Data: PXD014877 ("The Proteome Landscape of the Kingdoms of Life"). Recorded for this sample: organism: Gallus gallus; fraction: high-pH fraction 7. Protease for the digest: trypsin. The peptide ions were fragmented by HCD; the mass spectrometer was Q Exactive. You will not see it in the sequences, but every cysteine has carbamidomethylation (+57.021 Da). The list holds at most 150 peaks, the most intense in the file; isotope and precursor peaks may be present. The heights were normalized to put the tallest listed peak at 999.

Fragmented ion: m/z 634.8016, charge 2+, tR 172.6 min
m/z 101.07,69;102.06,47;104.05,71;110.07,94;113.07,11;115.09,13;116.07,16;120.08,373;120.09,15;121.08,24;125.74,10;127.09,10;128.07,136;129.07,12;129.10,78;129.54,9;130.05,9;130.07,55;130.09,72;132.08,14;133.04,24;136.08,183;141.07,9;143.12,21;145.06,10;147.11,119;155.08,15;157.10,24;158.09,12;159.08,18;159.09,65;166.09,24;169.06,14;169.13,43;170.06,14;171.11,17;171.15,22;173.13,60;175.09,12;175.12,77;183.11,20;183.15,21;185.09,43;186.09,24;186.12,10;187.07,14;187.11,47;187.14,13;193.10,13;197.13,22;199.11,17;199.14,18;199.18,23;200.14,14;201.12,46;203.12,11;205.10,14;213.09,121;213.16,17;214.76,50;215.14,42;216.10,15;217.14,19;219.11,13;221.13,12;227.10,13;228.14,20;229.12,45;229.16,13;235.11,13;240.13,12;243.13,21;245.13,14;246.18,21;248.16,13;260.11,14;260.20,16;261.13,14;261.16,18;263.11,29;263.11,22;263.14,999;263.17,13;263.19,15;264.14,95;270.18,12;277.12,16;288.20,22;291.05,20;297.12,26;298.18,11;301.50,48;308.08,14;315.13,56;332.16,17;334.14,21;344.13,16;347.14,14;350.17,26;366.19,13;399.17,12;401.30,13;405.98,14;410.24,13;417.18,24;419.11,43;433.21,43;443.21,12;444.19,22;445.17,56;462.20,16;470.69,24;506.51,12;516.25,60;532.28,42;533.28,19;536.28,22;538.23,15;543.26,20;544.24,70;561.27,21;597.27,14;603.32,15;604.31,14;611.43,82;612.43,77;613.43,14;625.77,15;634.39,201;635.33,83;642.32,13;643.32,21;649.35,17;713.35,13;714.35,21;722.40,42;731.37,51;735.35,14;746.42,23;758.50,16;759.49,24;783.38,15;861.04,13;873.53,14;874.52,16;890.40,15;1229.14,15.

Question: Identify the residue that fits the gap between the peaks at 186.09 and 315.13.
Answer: gap=129.04; residue=glutamate (E); residue mass=129.04

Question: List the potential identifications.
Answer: QGEFVVAMGSPF
Match confidence: confident, 99%

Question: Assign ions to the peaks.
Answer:
m/z 166.09: y1
m/z 263.14: y2
m/z 350.17: y3
m/z 538.23: y5
m/z 186.09: b2
m/z 315.13: b3
m/z 462.20: b4
m/z 561.27: b5
m/z 731.37: b7
m/z 332.16: y3-H2O
m/z 169.06: b2-NH3
m/z 297.12: b3-H2O
m/z 444.19: b4-H2O
m/z 445.17: b4-NH3
m/z 543.26: b5-H2O
m/z 544.24: b5-NH3
m/z 643.32: b6-NH3
m/z 714.35: b7-NH3
m/z 101.07: a1
m/z 158.09: a2
m/z 533.28: a5
m/z 143.12: internal VA-CO
m/z 145.06: internal GS
m/z 157.10: internal SP-CO
m/z 159.08: internal GE-CO
m/z 171.11: internal VA
m/z 171.15: internal VV-CO
m/z 185.09: internal SP
m/z 187.07: internal GE
m/z 199.14: internal VV
m/z 260.11: internal AMG
m/z 270.18: internal VVA
m/z 277.12: internal EF
m/z 334.14: internal GEF
m/z 347.14: internal AMGS
m/z 433.21: internal GEFV
m/z 102.06: immonium E
m/z 104.05: immonium M
m/z 120.08: immonium F
m/z 121.08: immonium F 13C
m/z 264.14: y2 13C

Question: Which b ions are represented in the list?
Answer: b2, b3, b4, b5 and b7.

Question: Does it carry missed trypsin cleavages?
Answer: Zero missed sites.

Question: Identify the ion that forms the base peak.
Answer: m/z 263.14 is assigned as y2, that is, the last 2 residues (PF), charge 1+.

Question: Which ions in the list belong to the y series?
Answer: y1, y2, y3 and y5.